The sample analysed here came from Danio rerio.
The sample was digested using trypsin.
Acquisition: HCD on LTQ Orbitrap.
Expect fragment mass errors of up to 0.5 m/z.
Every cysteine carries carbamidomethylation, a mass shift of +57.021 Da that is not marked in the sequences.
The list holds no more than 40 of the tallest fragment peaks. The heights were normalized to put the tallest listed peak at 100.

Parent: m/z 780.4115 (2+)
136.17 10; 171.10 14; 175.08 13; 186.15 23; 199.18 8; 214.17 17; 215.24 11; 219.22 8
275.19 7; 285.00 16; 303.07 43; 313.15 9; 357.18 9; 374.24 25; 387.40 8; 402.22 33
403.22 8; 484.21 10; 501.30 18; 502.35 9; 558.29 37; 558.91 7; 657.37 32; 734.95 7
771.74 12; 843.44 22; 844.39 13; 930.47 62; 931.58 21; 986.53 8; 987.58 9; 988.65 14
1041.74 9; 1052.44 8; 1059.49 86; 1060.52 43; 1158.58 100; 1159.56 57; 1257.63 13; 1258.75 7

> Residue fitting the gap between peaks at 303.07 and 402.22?
The gap amounts to 99.15; the matching residue is valine (V) at residue mass 99.07.

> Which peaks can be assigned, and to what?
y1 at 175.08, y3 at 387.40, y5 at 558.29, y6 at 657.37, y7 at 843.44, y8 at 930.47, y9 at 1059.49, y10 at 1158.58, y11 at 1257.63, b3 at 303.07, b4 at 402.22, b2-H2O at 171.10, b3-H2O at 285.00, a3 at 275.19, a4 at 374.24, b5-NH3 or y4-NH3 at 484.21, y4 or b5 at 501.30, b4 isotope at 403.22, y7 isotope at 844.39, y8 isotope at 931.58, y9 isotope at 1060.52, y10 isotope at 1159.56, y11 isotope at 1258.75

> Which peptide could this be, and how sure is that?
{"STNVVESWVGNIVR": 0.99}

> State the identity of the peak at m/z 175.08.
That's y1 at m/z 175.08, in other words the last residue (R), charge 1+.